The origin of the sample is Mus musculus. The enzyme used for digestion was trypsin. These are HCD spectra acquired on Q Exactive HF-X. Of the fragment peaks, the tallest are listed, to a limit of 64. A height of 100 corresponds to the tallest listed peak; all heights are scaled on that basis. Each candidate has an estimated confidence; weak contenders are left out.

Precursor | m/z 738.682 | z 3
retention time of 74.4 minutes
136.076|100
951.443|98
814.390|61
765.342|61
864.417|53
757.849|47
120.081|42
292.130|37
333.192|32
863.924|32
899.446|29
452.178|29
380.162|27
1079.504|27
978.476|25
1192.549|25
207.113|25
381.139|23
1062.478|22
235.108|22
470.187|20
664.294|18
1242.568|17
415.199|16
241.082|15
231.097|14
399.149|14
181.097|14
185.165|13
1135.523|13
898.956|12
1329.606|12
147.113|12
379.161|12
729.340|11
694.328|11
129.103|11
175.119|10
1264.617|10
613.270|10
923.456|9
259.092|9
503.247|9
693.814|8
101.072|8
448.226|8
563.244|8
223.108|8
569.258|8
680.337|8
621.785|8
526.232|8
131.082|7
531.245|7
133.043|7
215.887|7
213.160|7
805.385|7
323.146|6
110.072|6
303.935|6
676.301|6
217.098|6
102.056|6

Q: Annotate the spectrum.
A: y1 +R = 175.119; y7 = 923.456; y9 +PD = 1135.523; y10 +G = 1192.549; y11 +H = 1329.606; y12++ +G = 693.814; y13++ +A = 729.340; y14++ +G = 757.849; y15++ +L = 814.390; y16++ +V = 863.924; y17++ +A = 899.446; y19++ +GT = 978.476; b2 +EE = 259.092; b12 = 1079.504; y6-NH3 = 805.385; b2-H2O = 241.082; b4-H2O = 399.149; b5-H2O = 470.187; b6-H2O = 569.258; a1 = 102.056; a2 = 231.097; int(GAGH) = 323.146; immonium H = 110.072; immonium F = 120.081

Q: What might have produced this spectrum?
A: EEGTAVLGAGHGPDTEEEFLR
Assignment confidence: 0.99
Runners-up: none in contention
Probably mixed in: FSYQSVTTDDWK (2+), giving y1 = 147.113; b2 = 235.108; y2 = 333.192; b4 = 526.232; y4 = 563.244; y5 = 664.294; y6 = 765.342; y8 = 951.443; y10 = 1242.568